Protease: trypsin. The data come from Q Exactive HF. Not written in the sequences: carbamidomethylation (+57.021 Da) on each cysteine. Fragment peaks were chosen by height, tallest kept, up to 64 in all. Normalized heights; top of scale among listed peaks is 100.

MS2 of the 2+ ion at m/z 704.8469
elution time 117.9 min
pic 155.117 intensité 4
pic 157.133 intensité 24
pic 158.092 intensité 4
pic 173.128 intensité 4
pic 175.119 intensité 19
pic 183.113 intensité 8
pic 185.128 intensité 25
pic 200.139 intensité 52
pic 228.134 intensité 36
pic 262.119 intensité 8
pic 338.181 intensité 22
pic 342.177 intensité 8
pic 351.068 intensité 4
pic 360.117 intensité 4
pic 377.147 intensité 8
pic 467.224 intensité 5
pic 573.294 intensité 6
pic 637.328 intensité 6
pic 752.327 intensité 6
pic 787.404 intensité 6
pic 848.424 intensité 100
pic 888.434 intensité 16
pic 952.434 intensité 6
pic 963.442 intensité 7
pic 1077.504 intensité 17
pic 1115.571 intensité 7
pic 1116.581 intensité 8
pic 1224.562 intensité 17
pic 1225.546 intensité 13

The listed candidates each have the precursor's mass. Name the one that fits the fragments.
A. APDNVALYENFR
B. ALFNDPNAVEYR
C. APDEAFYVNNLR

B; ALFNDPNAVEYR. b and y ions with a match: 1 for A, 9 for B and 1 for C.

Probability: 99%
Explained peaks: {"157.133": "a2", "158.092": "y1-NH3", "175.119": "y1", "185.128": "b2", "262.119": "int(FN)", "338.181": "y2", "377.147": "int(FND)", "467.224": "y3", "637.328": "y5", "848.424": "y7", "963.442": "y8", "1077.504": "y9", "1224.562": "y10"}